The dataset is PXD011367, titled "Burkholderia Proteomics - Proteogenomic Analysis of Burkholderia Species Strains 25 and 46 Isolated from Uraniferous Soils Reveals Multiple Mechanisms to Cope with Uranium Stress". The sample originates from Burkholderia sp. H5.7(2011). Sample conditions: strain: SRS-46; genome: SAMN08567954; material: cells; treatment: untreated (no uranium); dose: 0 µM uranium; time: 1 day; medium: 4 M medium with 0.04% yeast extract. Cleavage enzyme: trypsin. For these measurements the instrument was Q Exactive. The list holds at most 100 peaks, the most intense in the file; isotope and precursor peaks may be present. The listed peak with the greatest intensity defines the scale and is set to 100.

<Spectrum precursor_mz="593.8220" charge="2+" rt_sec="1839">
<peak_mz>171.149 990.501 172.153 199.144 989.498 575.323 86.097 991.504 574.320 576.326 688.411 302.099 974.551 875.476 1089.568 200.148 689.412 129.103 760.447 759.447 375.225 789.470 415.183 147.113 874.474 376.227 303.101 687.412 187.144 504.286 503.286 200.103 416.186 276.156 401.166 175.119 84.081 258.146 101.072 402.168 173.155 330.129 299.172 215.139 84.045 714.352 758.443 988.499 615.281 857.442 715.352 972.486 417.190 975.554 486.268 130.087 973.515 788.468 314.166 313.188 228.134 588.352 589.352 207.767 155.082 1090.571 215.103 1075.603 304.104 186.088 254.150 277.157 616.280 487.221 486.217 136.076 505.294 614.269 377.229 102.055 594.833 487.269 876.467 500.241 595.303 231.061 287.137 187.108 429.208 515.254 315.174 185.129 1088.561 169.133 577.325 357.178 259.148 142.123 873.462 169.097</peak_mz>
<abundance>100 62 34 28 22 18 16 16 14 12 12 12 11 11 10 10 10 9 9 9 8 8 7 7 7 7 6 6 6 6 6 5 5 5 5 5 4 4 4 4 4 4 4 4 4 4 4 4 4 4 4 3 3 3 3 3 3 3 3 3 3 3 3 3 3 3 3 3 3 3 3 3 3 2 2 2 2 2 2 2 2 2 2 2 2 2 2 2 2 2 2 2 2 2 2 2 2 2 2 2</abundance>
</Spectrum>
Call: VVDDAIAQVEK
Conf.: 0.99
Modifications: none
Error: +4.5 ppm
Bond coverage: 9 of 10
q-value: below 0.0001
Neutral mass: 1185.629 Da
Residues whose order the peaks leave open: none
Fragment ions: 84.045 (imm. E-H2O), 84.081 (imm. K-NH3), 86.097 (imm. L/I), 101.072 (imm. Q), 102.055 (imm. E), 129.103 (y1-H2O), 130.087 (y1-NH3), 147.113 (y1), 171.149 (a2), 199.144 (b2), 200.148 (b2 M+1), 258.146 (y2-H2O), 259.148 (y2-H2O M+1), 276.156 (y2), 299.172 (int(AQV)), 302.099 (int(DDA)), 313.188 (int(IAQ)), 330.129 (int(VDD)), 357.178 (int(QVE)), 375.225 (y3), 401.166 (int(VDDA)), 415.183 (int(DDAI)), 500.241 (b5), 503.286 (y4), 574.320 (y5), 687.412 (y6), 758.443 (y7), 873.462 (y8), 988.499 (y9)